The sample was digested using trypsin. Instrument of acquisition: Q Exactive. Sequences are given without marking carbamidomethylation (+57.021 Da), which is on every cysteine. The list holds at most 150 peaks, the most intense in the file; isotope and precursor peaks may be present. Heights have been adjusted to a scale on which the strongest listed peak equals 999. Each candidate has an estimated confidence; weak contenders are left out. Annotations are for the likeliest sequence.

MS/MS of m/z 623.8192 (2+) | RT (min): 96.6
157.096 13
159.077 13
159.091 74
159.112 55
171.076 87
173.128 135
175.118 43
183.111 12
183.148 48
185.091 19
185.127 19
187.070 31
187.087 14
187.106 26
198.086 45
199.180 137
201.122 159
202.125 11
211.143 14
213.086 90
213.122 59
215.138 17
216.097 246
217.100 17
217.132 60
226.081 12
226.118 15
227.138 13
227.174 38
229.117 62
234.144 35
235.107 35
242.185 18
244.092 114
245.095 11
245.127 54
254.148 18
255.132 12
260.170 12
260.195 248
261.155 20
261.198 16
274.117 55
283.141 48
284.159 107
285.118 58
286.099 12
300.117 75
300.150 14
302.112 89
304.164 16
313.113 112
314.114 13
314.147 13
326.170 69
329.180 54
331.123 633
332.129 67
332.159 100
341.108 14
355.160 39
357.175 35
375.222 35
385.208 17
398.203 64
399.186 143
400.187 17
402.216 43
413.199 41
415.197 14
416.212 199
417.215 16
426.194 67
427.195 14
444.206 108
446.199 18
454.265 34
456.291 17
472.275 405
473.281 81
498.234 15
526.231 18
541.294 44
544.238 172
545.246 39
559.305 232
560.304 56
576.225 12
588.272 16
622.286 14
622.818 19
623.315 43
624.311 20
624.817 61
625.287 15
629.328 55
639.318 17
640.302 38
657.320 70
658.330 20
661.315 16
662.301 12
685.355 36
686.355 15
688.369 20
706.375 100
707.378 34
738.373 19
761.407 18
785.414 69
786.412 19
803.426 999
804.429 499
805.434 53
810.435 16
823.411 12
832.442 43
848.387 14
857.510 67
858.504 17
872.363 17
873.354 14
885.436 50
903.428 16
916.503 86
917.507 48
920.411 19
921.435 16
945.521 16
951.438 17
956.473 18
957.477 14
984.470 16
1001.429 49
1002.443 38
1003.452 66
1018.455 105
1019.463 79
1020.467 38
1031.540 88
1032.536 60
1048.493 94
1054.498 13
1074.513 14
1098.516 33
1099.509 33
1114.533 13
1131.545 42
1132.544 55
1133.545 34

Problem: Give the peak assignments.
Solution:
260.195: y2 +LK
375.222: y3 +D
472.275: y4 +P
559.305: y5 +S
706.375: y6 +F
803.426: y7 +P
402.216: y7(2+)
916.503: y8 +L
1031.540: y9 +D
216.097: b3 +SGA
331.123: b4 +D
444.206: b5 +L
242.185: y2-H2O
454.265: y4-H2O
541.294: y5-H2O
688.369: y6-H2O
785.414: y7-H2O
198.086: b3-H2O
313.113: b4-H2O
426.194: b5-H2O
416.212: a5
157.096: internal SP-CO
159.077: internal AD-CO
183.148: internal LP-CO
185.091: internal SP
187.070: internal AD
201.122: internal DL-CO
211.143: internal LP
213.086: internal PD
217.132: internal PF-CO
229.117: internal DL
235.107: internal FS
244.092: internal GAD
245.127: internal PF
300.117: internal SPD
314.147: internal PFS-H2O
326.170: internal DLP
332.159: internal PFS
357.175: internal GADL
413.199: internal SPDL
544.238: internal PFSPD
657.320: internal PFSPDL
202.125: internal DL-CO M+1
217.100: b3 M+1
245.095: internal GAD M+1
261.198: y2 M+1
314.114: b4-H2O M+1
332.129: b4 M+1
417.215: a5 M+1
427.195: b5-H2O M+1
473.281: y4 M+1
545.246: internal PFSPD M+1
560.304: y5 M+1
707.378: y6 M+1
786.412: y7-H2O M+1
804.429: y7 M+1
805.434: y7 M+2
917.507: y8 M+1
1032.536: y9 M+1

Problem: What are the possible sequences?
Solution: SGADLPFSPDLK
Match confidence: 0.99
Alternatives: none found